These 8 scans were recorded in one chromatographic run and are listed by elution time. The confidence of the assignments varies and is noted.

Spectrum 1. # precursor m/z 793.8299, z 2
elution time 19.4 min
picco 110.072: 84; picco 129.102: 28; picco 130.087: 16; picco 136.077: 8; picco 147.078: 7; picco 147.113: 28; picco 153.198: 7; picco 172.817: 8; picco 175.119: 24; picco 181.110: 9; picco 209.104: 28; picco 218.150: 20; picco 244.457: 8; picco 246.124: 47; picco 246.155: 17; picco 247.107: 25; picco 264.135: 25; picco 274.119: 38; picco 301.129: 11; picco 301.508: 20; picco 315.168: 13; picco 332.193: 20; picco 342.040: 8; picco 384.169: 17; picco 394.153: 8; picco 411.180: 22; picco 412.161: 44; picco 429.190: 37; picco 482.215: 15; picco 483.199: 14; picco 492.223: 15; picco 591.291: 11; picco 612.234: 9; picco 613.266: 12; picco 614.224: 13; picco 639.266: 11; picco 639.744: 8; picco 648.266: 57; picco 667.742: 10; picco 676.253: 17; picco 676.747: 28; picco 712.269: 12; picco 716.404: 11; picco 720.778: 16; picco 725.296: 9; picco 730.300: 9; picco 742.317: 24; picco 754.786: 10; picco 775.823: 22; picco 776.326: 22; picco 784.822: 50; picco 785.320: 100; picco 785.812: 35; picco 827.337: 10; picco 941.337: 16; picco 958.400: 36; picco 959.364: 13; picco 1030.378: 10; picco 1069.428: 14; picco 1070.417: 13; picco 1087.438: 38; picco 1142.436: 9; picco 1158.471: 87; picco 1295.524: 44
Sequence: QYHAETDEVC[Carbamidomethyl]NAK with a sodium ion in place of a proton (+21.982 Da); the site is not settled (strong)
Precursor neutral mass: 1585.645 Da
Matched peaks:
110.072: imm. H
129.102: y1-H2O
130.087: y1-NH3
136.077: imm. Y
147.113: y1
181.110: internal-HA-CO
209.104: internal-HA
218.150: y2
264.135: a2
274.119: b2-H2O
301.129: internal-YH
315.168: y3-NH3
332.193: y3
411.180: b3-H2O
412.161: b3-NH3
429.190: b3
482.215: b4-H2O
483.199: b4-NH3
492.223: y4
591.291: y5
639.266: y11-H2O++
648.266: y11++
676.253: b11-H2O++
676.747: b11-NH3++
712.269: b12-NH3++
720.778: b12++
725.296: y6-NH3
742.317: y6
784.822: precursor-H2O++
785.320: precursor-NH3++
827.337: b7-H2O
958.400: y8
1069.428: y9-H2O
1070.417: y9-NH3
1087.438: y9
1158.471: y10
1295.524: y11

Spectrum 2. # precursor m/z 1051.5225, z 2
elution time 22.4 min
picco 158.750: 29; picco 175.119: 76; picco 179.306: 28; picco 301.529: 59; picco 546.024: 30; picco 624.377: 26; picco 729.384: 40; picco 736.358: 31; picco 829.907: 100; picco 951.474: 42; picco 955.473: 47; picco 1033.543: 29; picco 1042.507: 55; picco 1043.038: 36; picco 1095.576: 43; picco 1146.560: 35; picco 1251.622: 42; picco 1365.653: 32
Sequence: AELEHRNPAQPEFHQAAR as its M+1 isotope (strong)
Precursor neutral mass: 2101.030 Da (M+1 peak)
Matched peaks:
175.119: y1
729.384: y6
829.907: y14++
955.473: y8
1042.507: precursor-NH3++
1146.560: b10
1251.622: y11
1365.653: y12

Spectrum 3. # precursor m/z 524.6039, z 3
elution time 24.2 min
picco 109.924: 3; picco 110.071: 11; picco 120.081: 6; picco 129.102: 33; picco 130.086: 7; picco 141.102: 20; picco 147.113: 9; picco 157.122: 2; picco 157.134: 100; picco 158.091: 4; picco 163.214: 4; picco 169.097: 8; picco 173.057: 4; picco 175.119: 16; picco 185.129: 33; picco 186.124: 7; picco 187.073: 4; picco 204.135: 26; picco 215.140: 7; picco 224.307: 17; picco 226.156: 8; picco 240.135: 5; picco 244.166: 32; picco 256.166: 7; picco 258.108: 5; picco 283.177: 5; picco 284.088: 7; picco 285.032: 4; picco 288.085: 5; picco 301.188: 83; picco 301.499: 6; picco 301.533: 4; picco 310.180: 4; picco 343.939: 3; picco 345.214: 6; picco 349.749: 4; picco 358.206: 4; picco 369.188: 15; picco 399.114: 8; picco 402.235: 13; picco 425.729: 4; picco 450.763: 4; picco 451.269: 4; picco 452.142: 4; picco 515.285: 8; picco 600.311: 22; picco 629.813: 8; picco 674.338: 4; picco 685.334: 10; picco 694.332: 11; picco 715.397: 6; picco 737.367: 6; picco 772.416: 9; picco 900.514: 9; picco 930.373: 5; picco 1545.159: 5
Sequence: ALEGDDAKGE[Carbamidomethyl]AITPK (very weak); ALEGDDAK[Carbamidomethyl]GEAITPK (very weak); ALEGDDAKGEAITPK[Carbamidomethyl] (very weak)
These differ only in where the modification sits.
Precursor neutral mass: 1570.790 Da
Matched peaks, assuming the first:
129.102: y1-H2O
130.086: y1-NH3
147.113: y1
157.134: a2
185.129: b2
226.156: y2-H2O
244.166: y2
256.166: y5-H2O++
288.085: internal-GDD
345.214: y3
358.206: y6++
450.763: y8++
629.813: y12++
685.334: y13-H2O++
694.332: y13++
715.397: y6
772.416: y7
900.514: y8

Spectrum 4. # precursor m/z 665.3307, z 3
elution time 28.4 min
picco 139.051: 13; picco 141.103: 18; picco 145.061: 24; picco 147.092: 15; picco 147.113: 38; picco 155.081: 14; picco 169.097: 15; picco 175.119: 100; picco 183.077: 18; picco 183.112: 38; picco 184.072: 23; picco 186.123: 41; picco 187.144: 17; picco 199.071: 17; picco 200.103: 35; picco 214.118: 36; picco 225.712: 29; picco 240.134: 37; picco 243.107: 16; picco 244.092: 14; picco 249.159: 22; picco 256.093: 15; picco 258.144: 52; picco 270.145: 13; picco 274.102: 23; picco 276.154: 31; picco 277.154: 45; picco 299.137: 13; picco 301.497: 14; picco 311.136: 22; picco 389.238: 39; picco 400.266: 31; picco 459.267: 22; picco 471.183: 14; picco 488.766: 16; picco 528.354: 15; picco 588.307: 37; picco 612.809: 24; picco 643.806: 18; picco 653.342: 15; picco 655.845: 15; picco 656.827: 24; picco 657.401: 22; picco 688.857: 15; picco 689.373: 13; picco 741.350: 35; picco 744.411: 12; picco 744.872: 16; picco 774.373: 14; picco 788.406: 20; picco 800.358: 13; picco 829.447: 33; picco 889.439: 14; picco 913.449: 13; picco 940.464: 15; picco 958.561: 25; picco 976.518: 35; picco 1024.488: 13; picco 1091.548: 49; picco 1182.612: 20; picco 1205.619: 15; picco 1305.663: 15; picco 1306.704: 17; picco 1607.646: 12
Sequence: GSGSEAQATIDFGDEKPKR as its M+1 isotope (very strong)
Precursor neutral mass: 1992.970 Da (M+1 peak)
Matched peaks:
145.061: b2
175.119: y1
184.072: b3-H2O
256.093: internal-GSE-H2O
274.102: internal-GSE
400.266: y3
471.183: b6-H2O
488.766: y8++
528.354: y4
653.342: y11++
657.401: y5
688.857: y12++
788.406: y14++
829.447: y7
976.518: y8
1091.548: y9
1305.663: y11

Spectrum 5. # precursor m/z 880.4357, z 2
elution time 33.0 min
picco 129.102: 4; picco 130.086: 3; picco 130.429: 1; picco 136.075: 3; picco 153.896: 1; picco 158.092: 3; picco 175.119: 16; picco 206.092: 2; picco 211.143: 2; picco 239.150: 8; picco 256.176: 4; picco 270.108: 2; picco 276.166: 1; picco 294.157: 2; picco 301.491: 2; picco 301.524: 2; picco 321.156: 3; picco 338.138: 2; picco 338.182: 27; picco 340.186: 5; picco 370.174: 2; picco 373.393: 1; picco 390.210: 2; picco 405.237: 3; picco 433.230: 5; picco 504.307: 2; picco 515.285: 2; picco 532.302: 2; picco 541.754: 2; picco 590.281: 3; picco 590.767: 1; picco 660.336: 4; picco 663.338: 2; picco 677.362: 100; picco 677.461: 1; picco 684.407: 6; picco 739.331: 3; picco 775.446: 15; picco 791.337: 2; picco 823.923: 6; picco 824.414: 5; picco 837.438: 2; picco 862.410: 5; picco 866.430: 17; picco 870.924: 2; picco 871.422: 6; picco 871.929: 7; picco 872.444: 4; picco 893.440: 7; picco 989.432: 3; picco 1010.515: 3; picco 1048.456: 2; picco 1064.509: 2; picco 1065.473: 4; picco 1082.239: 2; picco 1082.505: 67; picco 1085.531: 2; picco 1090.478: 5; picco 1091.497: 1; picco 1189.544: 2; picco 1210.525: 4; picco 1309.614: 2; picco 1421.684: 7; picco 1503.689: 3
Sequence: VRGHVMADTDPLEYR as its M+1 isotope (very strong)
Precursor neutral mass: 1758.857 Da (M+1 peak)
Matched peaks:
136.075: imm. Y
158.092: y1-NH3
175.119: y1
211.143: internal-PL
239.150: b2-NH3
256.176: b2
294.157: internal-GHV
321.156: y2-NH3
338.182: y2
340.186: internal-PLE
433.230: b4-NH3
532.302: b5-NH3
541.754: b10++
590.281: b11++
660.336: y5-NH3
663.338: b6-NH3
677.362: y5
866.430: b8
870.924: precursor-H2O++
871.422: precursor-NH3++
871.929: precursor-NH3++ isotope
893.440: y7
1065.473: b10-NH3
1082.505: b10
1309.614: y11
1421.684: b13
1503.689: y13

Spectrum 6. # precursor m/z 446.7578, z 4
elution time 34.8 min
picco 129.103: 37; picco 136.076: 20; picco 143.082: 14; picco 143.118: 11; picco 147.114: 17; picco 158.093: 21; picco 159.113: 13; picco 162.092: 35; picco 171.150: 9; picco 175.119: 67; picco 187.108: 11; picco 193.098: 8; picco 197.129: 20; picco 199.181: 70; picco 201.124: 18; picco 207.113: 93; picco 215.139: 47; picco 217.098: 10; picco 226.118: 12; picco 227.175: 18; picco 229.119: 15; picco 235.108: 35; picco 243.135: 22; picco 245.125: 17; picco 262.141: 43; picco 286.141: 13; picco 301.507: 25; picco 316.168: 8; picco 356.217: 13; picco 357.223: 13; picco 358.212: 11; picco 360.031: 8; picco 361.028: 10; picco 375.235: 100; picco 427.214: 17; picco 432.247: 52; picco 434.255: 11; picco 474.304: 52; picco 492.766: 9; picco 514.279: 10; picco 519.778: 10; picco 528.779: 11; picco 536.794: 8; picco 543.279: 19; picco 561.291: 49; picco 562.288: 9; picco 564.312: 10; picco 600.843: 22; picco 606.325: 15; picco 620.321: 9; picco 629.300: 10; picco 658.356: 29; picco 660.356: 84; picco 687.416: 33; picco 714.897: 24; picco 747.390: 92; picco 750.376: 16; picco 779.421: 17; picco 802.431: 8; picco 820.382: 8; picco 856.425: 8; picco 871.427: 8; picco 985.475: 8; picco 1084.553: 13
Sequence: IIELDKNRN[Deamidated]NVVLSR (weak); IIELDKN[Deamidated]RNNVVLSR (very weak)
These differ only in where the modification sits.
Precursor neutral mass: 1783.002 Da
Matched peaks, assuming the first:
158.093: y1-NH3
175.119: y1
199.181: a2
227.175: b2
245.125: y2-NH3
356.217: b3
357.223: y3-H2O
358.212: y3-NH3
375.235: y3
474.304: y4
536.794: y9++
600.843: y10++
606.325: b10++
658.356: y11++
687.416: y6
714.897: y12++
779.421: y13++
802.431: y7

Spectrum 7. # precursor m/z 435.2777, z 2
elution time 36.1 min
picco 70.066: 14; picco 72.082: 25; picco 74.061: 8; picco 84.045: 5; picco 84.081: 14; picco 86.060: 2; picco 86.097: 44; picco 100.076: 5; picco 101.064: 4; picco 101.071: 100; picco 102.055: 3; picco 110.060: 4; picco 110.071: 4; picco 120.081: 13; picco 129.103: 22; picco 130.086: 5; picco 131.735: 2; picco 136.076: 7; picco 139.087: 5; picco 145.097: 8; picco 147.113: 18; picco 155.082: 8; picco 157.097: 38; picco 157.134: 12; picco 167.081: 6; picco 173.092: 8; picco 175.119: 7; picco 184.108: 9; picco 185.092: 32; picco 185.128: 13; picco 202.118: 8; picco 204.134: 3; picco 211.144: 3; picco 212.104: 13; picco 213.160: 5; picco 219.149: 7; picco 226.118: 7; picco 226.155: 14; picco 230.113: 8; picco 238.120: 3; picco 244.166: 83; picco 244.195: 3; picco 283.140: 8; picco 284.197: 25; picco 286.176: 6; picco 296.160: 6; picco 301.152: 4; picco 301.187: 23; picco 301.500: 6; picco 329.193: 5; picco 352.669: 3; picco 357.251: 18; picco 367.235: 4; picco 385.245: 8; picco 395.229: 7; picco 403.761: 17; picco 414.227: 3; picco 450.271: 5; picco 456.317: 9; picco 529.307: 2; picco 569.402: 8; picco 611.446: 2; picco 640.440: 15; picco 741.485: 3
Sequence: [Carbamidomethyl]-ATALVLPK (strong)
Precursor neutral mass: 868.541 Da
Matched peaks:
70.066: imm. P
72.082: imm. V
74.061: imm. T
84.081: imm. K-NH3
86.097: imm. L/I
101.071: a1
129.103: y1-H2O
130.086: y1-NH3
145.097: internal-TA-CO
147.113: y1
155.082: internal-TA-H2O
157.134: internal-AL-CO
173.092: internal-TA
185.128: internal-AL
202.118: a2
211.144: internal-LP
212.104: b2-H2O
213.160: internal-LV
226.155: y2-H2O
230.113: b2
244.166: y2
283.140: b3-H2O
284.197: internal-ALV
286.176: internal-TAL
301.152: b3
357.251: y3
385.245: internal-TALV
456.317: y4
569.402: y5
640.440: y6
741.485: y7

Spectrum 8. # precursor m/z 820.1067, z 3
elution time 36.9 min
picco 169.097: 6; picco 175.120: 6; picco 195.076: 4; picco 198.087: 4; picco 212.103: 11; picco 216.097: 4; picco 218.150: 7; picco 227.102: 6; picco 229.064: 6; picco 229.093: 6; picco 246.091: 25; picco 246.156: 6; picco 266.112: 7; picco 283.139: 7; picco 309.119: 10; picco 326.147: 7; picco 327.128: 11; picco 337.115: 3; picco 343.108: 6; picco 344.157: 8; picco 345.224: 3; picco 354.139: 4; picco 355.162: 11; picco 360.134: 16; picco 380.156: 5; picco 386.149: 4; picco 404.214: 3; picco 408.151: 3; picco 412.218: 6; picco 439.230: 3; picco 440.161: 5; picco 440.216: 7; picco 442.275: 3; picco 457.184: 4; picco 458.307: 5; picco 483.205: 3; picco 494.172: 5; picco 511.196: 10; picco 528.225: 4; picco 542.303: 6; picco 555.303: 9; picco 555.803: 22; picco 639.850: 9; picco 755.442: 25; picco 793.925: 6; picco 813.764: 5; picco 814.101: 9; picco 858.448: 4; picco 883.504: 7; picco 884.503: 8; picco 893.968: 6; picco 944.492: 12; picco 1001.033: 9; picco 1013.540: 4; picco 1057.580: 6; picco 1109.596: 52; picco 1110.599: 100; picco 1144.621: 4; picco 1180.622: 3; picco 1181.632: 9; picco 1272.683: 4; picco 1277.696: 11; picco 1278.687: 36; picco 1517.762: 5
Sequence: QSQILTAEGEKQSAILRAEGEAK as its M+1 isotope (very strong)
Precursor neutral mass: 2457.298 Da (M+1 peak)
Matched peaks:
198.087: b2-H2O
216.097: b2
218.150: y2
326.147: b3-H2O
327.128: b3-NH3
344.157: b3
404.214: y4
439.230: b4-H2O
440.216: b4-NH3
793.925: y15++
813.764: precursor-H2O+++
814.101: precursor-NH3+++
858.448: y16++
893.968: y17++
944.492: y18++
1001.033: y19++
1144.621: y11
1272.683: y12

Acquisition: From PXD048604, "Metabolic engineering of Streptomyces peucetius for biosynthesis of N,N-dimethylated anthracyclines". Species of origin: Streptomyces peucetius subsp. caesius. The proteins were cleaved with trypsin. Instrument and fragmentation method: Q Exactive HF, HCD.